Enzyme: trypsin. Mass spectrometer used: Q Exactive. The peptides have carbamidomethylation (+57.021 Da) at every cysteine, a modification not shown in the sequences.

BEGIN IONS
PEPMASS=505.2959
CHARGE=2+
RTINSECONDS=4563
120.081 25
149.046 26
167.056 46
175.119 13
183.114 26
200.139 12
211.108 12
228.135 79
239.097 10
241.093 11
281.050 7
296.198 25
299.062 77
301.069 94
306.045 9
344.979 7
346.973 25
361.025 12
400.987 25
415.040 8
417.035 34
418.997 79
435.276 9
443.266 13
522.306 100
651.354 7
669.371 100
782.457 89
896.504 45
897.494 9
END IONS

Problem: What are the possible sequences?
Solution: LNLFSLFR - 99%

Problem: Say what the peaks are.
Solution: 175.119 y1, 435.276 y3, 522.306 y4, 669.371 y5, 782.457 y6, 896.504 y7, 228.135 b2, 211.108 b2-17, 200.139 a2, 120.081 immonium F